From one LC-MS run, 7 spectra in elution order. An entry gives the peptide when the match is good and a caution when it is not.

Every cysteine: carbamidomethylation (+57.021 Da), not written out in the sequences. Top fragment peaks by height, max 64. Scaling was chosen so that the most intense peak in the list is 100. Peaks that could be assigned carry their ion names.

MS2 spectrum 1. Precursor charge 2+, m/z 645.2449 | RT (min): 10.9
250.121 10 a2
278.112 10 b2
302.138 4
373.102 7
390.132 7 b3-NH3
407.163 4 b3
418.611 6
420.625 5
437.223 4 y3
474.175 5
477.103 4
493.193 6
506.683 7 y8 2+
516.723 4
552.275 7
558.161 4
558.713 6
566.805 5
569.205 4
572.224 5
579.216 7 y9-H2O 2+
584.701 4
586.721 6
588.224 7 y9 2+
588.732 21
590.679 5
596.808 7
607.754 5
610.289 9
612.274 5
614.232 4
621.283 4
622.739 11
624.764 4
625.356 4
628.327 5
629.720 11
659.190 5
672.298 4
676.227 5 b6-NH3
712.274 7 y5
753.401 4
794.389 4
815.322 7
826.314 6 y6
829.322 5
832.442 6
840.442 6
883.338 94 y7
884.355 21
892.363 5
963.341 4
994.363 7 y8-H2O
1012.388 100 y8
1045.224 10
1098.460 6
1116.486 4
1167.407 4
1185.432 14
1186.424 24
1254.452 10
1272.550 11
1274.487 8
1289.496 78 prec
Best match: NYEGNDCFDR 0.99
Error: -2.0 ppm
Precursor neutral mass: 1288.475 Da
Residues whose order the peaks leave open: D6-C7, F8-R10

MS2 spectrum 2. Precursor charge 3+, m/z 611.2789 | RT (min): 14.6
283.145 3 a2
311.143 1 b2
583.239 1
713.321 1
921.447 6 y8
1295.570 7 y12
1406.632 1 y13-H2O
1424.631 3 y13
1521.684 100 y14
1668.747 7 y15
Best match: YFPEGSTEPEDYKGGR 0.90
Error: +4.8 ppm
Precursor neutral mass: 1830.815 Da
Residues whose order the peaks leave open: G5-E8, P9-R16

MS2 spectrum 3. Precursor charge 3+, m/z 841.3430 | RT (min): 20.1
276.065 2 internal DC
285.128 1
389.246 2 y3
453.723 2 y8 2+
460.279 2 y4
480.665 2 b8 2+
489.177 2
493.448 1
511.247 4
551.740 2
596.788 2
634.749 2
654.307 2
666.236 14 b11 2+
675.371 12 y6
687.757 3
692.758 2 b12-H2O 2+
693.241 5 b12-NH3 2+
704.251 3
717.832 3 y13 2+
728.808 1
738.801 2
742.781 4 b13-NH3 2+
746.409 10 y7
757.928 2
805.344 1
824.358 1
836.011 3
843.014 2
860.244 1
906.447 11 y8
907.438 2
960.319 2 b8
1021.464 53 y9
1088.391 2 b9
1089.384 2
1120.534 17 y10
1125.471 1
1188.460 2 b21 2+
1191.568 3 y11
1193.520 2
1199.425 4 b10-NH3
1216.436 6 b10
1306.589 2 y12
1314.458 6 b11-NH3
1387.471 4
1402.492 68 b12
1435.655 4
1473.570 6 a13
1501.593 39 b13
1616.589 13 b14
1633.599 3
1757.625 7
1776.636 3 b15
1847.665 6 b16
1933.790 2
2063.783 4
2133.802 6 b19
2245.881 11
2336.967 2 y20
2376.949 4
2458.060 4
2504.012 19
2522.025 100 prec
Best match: NADMHEDM[+15.9949]QQDAVDCASQALEK 0.65 or NADM[+15.9949]HEDMQQDAVDCASQALEK 0.35
Precursor neutral mass: 2521.007 Da

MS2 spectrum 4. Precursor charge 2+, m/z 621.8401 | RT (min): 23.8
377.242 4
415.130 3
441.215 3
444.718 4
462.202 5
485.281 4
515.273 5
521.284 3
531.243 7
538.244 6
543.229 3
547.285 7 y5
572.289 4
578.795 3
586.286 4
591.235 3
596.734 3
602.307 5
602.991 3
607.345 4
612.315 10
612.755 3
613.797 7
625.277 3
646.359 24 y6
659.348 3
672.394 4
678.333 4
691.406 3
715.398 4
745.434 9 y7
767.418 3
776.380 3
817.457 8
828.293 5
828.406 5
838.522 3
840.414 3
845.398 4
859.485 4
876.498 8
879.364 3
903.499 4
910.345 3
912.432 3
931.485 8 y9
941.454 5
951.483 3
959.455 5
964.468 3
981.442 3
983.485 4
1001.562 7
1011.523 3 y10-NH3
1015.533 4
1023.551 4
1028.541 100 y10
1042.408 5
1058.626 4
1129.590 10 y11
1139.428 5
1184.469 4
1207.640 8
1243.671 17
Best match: ITPDAVVDVGTR 0.99
Error: +3.3 ppm
Source protein: Tubby C-terminal domain-containing protein (AM587_10000991, W2K1Z3)
Organism: Phytophthora nicotianae
Precursor neutral mass: 1241.666 Da
Residues whose order the peaks leave open: D4-A5, D8-R12

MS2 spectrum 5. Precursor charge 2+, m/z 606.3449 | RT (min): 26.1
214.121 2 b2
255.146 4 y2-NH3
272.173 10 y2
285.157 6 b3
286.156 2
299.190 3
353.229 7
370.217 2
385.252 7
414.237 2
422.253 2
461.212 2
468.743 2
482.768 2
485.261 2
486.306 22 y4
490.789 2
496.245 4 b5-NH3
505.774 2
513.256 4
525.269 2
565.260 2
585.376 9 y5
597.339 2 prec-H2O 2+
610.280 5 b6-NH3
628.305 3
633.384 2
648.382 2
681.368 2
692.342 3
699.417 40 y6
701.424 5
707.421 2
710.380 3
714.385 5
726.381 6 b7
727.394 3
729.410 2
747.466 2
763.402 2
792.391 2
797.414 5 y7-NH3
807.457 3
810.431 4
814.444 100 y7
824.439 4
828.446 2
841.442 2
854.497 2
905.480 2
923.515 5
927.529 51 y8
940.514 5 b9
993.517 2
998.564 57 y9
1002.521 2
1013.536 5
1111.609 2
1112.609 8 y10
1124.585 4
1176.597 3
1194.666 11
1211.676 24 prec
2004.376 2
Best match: VNALDNVTIPR 0.99
Error: +6.8 ppm
Precursor neutral mass: 1210.675 Da
Residues whose order the peaks leave open: T8-I9, P10-R11

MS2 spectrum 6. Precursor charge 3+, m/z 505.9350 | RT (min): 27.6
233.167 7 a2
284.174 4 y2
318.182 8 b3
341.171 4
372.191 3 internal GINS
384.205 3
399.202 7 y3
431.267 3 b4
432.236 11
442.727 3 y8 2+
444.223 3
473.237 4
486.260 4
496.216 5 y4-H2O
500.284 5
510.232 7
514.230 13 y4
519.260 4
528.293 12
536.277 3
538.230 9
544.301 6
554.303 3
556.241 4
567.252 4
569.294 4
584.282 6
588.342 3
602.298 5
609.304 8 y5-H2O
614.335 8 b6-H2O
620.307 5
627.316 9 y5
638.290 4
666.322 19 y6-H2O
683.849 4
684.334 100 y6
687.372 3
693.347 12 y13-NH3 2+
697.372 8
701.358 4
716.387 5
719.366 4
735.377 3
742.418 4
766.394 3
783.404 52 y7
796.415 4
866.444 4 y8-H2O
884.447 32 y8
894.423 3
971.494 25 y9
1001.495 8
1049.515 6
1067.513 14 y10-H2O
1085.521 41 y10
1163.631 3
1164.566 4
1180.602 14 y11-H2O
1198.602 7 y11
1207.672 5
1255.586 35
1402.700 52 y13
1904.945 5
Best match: IFGINSTVGIDDHK 0.99
Error: +6.8 ppm
Source protein: ORM1 protein 2 (AM587_10015394, W2L589)
Organism: Phytophthora nicotianae
Precursor neutral mass: 1514.783 Da
Residues whose order the peaks leave open: F2-G3, H13-K14

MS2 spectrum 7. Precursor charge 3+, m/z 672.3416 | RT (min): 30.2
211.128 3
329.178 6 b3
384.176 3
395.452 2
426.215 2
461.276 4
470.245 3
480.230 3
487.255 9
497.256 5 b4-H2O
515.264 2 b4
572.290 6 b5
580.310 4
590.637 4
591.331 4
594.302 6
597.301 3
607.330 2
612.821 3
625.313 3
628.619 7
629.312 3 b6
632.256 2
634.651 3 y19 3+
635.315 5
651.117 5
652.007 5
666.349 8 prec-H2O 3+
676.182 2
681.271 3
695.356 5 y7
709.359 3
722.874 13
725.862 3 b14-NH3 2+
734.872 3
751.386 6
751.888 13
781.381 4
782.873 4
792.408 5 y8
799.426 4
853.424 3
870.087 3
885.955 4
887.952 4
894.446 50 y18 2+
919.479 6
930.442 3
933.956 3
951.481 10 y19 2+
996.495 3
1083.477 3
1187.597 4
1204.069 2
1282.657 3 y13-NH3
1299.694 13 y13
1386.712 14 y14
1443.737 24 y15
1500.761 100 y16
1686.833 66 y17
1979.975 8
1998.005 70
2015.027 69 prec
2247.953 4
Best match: LNTWGGSLSLGHPFGATGSR 0.90
Error: +0.4 ppm
Precursor neutral mass: 2014.003 Da
Residues whose order the peaks leave open: L8-H12, F14-R20

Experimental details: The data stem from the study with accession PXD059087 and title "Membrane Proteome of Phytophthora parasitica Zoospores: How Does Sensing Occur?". The sample analysed here came from Phytophthora nicotianae. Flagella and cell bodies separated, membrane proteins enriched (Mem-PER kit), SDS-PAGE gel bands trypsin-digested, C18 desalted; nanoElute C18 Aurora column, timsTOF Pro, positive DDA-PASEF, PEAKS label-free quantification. The sample: material: zoospore flagella membrane fraction; time: zoospore stage; medium: V8 liquid medium, then 2% water agar for 7 days, zoospores released in water; extract: membrane-enriched (Mem-PER), SDS-PAGE gel band in-gel tryptic digest. Digest: trypsin. MS/MS acquired on timsTOF Pro.